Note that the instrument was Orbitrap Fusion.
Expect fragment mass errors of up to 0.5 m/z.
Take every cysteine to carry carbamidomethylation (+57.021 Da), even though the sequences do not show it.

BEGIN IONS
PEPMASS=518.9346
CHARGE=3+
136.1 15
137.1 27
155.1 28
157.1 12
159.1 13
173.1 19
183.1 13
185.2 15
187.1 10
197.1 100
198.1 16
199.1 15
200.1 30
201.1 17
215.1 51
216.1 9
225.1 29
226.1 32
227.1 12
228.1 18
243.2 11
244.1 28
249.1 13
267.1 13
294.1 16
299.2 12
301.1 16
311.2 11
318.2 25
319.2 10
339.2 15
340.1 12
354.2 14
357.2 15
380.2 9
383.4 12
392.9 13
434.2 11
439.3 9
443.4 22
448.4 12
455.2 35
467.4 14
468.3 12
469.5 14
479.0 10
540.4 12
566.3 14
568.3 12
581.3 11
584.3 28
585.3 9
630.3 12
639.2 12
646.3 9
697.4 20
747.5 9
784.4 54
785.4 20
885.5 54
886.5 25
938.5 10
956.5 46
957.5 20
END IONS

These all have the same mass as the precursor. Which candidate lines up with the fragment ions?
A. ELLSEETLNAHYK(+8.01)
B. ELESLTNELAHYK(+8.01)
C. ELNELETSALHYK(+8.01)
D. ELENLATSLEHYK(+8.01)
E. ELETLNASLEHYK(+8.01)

D, ELENLATSLEHYK(+8.01). b and y ions that find a matching peak: 6 for A, 6 for B, 10 for C, 13 for D and 9 for E.

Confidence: 0.99
Fragment ions:
- y1, 155.1
- y2, 318.2
- y3, 455.2
- y3++, 228.1
- y4, 584.3
- y5, 697.4
- y6, 784.4
- y6++, 392.9
- y7, 885.5
- y7++, 443.4
- y8, 956.5
- y8++, 479.0
- b2, 243.2
- y1-H2O, 137.1
- y4-H2O, 566.3
- b2-H2O, 225.1
- b3-H2O, 354.2
- b5-H2O, 581.3
- a2, 215.1
- imm(Y), 136.1
- y4 isotope, 585.3
- y6 isotope, 785.4
- y7 isotope, 886.5
- y8 isotope, 957.5